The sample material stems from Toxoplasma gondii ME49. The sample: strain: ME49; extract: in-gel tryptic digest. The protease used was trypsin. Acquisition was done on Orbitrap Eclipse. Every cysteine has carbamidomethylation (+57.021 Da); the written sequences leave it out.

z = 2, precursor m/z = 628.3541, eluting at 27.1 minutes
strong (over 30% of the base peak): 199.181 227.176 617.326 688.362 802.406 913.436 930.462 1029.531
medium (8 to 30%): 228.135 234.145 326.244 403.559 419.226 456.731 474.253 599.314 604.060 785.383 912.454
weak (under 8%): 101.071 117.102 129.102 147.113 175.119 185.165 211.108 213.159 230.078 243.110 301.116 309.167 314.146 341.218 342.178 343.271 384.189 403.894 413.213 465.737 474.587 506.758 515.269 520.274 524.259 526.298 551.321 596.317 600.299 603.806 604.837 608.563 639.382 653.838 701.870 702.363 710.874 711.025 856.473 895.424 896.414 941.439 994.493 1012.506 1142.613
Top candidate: LLVQNAPTGQSK
Certainty: 99%
Runners-up: none
PTMs: none; Molecular formula: C54H94N16O18; Monoisotopic mass: 1254.6932 Da; Explained intensity: 83%; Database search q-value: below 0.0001; From protein: SWI2/SNF2-containing protein RAD16 (RAD16, S8GFC4); Position in protein: 65-76; Precursor neutral mass: 1254.694 Da
Peak assignments: imm(Q) 101.07; y1-H2O 129.10; y1 147.11; int LV-CO 185.17; a2 199.18; int LV 213.16; b2 227.18; int VQ 228.14; y2 234.15; int QN 243.11; y6^2+ 309.17; int QNA 314.15; b3 326.24; int LVQ 341.22; int VQN 342.18; int NAPT 384.19; int VQNA 413.21; y4 419.23; y9-H2O^2+ 456.73; y9^2+ 465.74; y10-NH3^2+ 506.76; y10^2+ 515.27; y5 520.27; b5-NH3 551.32; y6-H2O 599.31; y6-NH3 600.30; y6 617.33; b6 639.38; y7 688.36; y8-NH3 785.38; y8 802.41; y9-H2O 912.45; y9-NH3 913.44; y9 930.46; y10-NH3 1012.51; y10 1029.53; y11 1142.61